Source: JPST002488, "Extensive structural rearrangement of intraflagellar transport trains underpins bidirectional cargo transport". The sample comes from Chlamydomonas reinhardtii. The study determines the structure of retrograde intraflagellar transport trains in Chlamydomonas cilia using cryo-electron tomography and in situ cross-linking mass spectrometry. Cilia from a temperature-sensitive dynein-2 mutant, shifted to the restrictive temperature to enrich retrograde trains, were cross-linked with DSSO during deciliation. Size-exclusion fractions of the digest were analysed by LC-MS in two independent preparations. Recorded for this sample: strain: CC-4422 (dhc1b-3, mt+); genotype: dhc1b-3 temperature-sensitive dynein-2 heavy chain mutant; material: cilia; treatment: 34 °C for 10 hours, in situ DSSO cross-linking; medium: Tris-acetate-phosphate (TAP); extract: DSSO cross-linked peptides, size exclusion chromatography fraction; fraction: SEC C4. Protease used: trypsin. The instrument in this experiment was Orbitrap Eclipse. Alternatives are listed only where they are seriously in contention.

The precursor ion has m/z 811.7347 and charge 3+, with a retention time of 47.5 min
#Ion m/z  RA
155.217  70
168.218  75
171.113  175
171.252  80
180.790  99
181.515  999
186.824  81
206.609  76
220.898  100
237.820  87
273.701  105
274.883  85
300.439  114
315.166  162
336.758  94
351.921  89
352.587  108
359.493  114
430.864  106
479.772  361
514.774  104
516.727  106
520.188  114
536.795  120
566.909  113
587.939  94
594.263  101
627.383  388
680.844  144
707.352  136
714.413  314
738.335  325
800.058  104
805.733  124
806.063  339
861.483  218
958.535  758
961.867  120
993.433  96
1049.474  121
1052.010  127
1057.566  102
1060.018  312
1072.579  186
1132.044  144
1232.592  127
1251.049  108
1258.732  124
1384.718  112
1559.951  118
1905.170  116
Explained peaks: b2+ (171.113); b4+ (315.166); y8++ (479.772); b12-NH3++ (516.727); y9++ (536.795); y5+ (627.383); y6+ (714.413); b17++ (738.335); parent-H2O+++ (805.733); parent-NH3+++ (806.063); y7+ (861.483); y8+ (958.535); b12+ (1049.474); y21++ (1060.018); y9+ (1072.579); y23++ (1132.044); y13+ (1384.718)
Match: GLGSPSGAHGNNPGGTNPFSPLLER
Estimated confidence: fairly confident
Mods: none; Calculated mass: 2432.1833 Da; Explained intensity: 49%; Bonds covered: 8 of 24; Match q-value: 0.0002; Observed mass: 2432.182 Da; Residues whose order the peaks leave open: G1-L2, G3-S4, P5-N12, P13-T16, P21-R25